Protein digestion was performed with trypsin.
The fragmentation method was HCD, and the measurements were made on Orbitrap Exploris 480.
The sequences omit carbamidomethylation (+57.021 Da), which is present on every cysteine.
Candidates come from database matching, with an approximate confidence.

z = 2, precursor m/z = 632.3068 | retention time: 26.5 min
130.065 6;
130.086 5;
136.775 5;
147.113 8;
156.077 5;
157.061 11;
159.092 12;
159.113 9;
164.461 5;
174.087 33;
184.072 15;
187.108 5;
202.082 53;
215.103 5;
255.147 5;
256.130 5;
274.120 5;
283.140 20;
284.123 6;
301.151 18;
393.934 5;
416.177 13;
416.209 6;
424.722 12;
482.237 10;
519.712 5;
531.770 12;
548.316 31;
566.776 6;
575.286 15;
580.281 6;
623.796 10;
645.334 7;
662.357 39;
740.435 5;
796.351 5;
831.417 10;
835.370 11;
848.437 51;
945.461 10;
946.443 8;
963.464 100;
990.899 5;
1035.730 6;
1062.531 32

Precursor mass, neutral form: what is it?
First m/z − 1.00728, then × 2: 1262.599 Da.

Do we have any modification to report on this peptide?
No, nothing to report.

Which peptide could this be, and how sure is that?
1) NSVDWNGSTRK - 99%

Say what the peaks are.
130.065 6 unknown;
130.086 5 y1-NH3;
136.775 5 unknown;
147.113 8 y1;
156.077 5 unknown;
157.061 11 unknown;
159.092 12 imm(W);
159.113 9 int. SV-CO;
164.461 5 unknown;
174.087 33 a2;
184.072 15 b2-H2O;
187.108 5 int. SV;
202.082 53 b2;
215.103 5 int. VD;
255.147 5 unknown;
256.130 5 unknown;
274.120 5 unknown;
283.140 20 b3-H2O;
284.123 6 b3-NH3;
301.151 18 b3;
393.934 5 unknown;
416.177 13 b4;
416.209 6 y7-NH3^2;
424.722 12 y7^2;
482.237 10 y8^2;
519.712 5 unknown;
531.770 12 y9^2;
548.316 31 y5;
566.776 6 y10-NH3^2;
575.286 15 y10^2;
580.281 6 unknown;
623.796 10 prec-NH3^2;
645.334 7 y6-NH3;
662.357 39 y6;
740.435 5 unknown;
796.351 5 unknown;
831.417 10 y7-NH3;
835.370 11 unknown;
848.437 51 y7;
945.461 10 y8-H2O;
946.443 8 y8-NH3;
963.464 100 y8;
990.899 5 unknown;
1035.730 6 unknown;
1062.531 32 y9